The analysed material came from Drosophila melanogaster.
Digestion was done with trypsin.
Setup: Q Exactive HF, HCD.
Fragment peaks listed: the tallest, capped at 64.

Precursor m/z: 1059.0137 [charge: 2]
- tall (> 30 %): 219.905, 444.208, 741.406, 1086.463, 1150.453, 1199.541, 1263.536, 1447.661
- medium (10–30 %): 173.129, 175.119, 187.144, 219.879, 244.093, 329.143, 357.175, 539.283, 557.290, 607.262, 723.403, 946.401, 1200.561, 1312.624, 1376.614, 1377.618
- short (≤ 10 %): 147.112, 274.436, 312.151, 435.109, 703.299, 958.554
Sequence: SLQDIIAILGM[Oxidation]D[Dehydrated]ELSEEDK [likely]; else SLQDIIAILGM[Oxidation]DE[Dehydrated]LSEEDK [long shot]
Neutral mass: 2116.013 Da
Annotated peaks, taking the likeliest candidate: {"147.11": "y1", "173.13": "a2", "244.09": "int. QD", "312.15": "b3-NH3", "357.18": "int. LQD", "444.21": "b4", "539.28": "b5-H2O", "557.29": "b5", "607.26": "y5", "723.40": "b7-H2O", "741.41": "b7", "946.40": "y8", "1150.45": "y10", "1199.54": "y11-CH4SO", "1263.54": "y11", "1312.62": "y12-CH4SO", "1376.61": "y12", "1377.62": "y12+i", "1447.66": "y13"}